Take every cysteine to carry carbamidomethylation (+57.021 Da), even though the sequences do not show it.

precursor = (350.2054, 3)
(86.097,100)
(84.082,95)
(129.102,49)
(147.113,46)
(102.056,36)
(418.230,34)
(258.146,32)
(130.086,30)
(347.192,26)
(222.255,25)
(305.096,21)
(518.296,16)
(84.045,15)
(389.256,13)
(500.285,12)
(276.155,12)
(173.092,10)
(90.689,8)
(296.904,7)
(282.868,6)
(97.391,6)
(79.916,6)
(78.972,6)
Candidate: KFIELAAEK
Assignment confidence: almost certain
Modifications: none
Formula: C49H81N11O14
Monoisotopic mass: 1047.5964 Da
Error: -2.0 ppm
Share of listed intensity explained: 85%
Backbone bonds with an ion: 6 of 8
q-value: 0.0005
Species: Sordaria macrospora
Order not shown by the fragments: K1-I3
Fragment assignments: 86.097 immonium L/I | 84.082 immonium K-NH3 | 129.102 y1-H2O+ | 147.113 y1+ | 102.056 immonium E | 418.230 y4+ | 258.146 y2-H2O+ | 130.086 y1-NH3+ | 347.192 y3+ | 518.296 b4+ | 84.045 immonium E-H2O | 389.256 b3+ | 500.285 b4-H2O+ | 276.155 y2+

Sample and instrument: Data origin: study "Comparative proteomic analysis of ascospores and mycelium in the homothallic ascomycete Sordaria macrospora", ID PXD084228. Species of origin: Sordaria macrospora. Experimental condition: genotype: wild type; medium: SWG medium. Digestion: trypsin. Instrument used: Q Exactive HF. Fragmentation used: HCD.